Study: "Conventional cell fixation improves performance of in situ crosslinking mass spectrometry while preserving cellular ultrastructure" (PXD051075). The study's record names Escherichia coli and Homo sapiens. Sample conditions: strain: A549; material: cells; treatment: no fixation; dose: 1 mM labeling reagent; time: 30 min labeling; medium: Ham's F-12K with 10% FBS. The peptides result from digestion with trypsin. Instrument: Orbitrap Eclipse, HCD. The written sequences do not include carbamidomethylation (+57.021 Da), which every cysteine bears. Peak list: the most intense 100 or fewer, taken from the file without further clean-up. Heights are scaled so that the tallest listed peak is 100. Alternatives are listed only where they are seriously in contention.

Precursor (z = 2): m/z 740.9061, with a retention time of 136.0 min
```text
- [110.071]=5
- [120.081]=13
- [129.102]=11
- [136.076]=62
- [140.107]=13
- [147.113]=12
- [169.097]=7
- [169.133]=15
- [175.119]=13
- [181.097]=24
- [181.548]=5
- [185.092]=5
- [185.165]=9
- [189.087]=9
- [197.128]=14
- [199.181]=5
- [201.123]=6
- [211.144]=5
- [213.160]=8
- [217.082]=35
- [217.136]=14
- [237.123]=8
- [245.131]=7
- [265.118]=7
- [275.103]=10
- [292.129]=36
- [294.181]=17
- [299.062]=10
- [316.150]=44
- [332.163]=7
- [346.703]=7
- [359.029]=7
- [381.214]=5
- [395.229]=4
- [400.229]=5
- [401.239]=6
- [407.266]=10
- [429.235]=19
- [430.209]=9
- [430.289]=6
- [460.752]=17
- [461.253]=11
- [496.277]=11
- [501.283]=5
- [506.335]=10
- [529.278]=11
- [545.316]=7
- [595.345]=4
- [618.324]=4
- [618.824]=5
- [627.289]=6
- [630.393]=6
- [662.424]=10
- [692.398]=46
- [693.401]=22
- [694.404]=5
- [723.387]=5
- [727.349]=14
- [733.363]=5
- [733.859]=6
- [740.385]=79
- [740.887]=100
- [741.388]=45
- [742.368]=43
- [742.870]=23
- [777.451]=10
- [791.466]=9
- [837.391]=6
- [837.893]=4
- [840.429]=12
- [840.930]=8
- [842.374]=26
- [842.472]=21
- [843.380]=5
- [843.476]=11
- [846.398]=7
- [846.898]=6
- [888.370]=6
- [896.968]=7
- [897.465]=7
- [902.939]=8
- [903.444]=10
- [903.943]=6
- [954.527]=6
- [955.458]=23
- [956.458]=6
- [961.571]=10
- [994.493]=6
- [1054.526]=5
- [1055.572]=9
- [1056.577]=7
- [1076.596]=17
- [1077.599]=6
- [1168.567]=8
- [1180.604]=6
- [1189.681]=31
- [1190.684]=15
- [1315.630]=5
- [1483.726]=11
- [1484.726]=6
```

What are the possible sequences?
YQLDK[+56.0262]DGVVLFK
Certainty: 0.90

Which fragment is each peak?
- imm. F, 120.08
- y1-H2O, 129.10
- imm. Y, 136.08
- y1, 147.11
- b2-NH3, 275.10
- b2, 292.13
- y2, 294.18
- y3, 407.27
- y4, 506.34
- y10(2+), 595.35
- y6, 662.42
- y7, 777.45
- y8, 961.57
- y9, 1076.60
- y9 13C, 1077.60
- y10, 1189.68
- y10 13C, 1190.68

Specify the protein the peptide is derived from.
Protein disulfide-isomerase (P4HB, P07237, Homo sapiens), residues 196 to 207.

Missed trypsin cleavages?
It has none.